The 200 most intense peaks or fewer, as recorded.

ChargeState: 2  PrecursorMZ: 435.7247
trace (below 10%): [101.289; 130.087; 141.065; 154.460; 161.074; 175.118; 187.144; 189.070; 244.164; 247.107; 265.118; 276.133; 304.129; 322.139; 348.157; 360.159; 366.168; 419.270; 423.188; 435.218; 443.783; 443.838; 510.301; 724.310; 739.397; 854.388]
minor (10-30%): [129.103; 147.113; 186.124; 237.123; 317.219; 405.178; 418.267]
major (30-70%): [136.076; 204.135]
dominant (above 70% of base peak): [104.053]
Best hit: MGTYTIGK
Match confidence: 0.99
Modified residues: none
Theoretical neutral mass: 869.4317 Da
Bond coverage: 6 of 7
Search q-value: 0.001
Measured neutral mass: 869.435 Da
Order taken from the database: T3-Y4
Peak labels:
104.053  imm M
204.135  y2
136.076  imm Y
129.103  y1-H2O
317.219  y3
418.267  y4
147.113  y1
186.124  y2-H2O
237.123  int. TY-CO
423.188  int. GTYT
739.397  y7
348.157  int. TYT-H2O
265.118  int. TY
130.087  y1-NH3
189.070  b2
247.107  int. TY-H2O
304.129  int. GTY-H2O
161.074  a2
366.168  int. TYT
322.139  int. GTY
419.270  y4 13C

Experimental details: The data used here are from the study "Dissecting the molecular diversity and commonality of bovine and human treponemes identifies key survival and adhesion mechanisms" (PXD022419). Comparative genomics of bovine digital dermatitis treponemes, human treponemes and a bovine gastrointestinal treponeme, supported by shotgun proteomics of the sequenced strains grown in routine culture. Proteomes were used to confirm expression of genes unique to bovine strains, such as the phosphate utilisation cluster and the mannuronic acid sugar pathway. Recorded for this sample: material: cell pellet. The peptides come from proteins digested with trypsin. Spectra from Q Exactive.